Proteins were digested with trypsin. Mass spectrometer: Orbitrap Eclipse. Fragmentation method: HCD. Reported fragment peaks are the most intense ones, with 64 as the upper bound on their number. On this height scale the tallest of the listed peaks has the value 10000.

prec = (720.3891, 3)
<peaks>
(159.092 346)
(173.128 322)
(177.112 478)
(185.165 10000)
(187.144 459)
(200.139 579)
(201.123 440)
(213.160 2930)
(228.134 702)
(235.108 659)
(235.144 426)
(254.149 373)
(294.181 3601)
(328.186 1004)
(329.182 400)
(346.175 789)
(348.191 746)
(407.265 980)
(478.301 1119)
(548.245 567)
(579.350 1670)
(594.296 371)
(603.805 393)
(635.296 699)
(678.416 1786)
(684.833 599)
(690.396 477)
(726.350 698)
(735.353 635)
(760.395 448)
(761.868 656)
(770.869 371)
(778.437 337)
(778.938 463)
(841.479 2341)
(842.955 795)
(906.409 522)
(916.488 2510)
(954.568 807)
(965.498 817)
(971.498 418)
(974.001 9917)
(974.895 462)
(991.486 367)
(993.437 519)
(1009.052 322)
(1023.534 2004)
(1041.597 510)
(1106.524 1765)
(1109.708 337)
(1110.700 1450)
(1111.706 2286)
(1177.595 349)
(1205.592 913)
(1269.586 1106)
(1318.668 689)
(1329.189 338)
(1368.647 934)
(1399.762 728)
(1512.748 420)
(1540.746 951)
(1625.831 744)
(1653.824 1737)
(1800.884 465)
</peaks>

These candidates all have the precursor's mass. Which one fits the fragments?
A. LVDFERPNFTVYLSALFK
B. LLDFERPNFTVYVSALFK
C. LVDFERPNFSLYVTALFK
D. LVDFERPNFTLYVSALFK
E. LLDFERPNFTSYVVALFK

Option C: LVDFERPNFSLYVTALFK. Tally of matched b and y ions: 17 for A, 4 for B, 20 for C, 14 for D and 4 for E.

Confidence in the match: very high
Matched peaks: 185.165: a2, 974.001: y16^2, 294.181: y2, 213.160: b2, 916.488: y15^2, 841.479: y7, 1023.534: y17^2, 678.416: y6, 579.350: y5, 478.301: y4, 328.186: b3, 407.265: y3, 1205.592: b10, 965.498: y16-NH3^2, 954.568: y8, 842.955: y14^2, 348.191: int FSL, 1399.762: y12, 1318.668: b11, 235.108: int FS, 548.245: int DFER, 1041.597: y9, 778.938: y13^2+i, 760.395: b6, 201.123: int SL, 971.498: b8, 594.296: b10-H2O^2, 1177.595: a10, 778.437: y13^2, 173.128: int SL-CO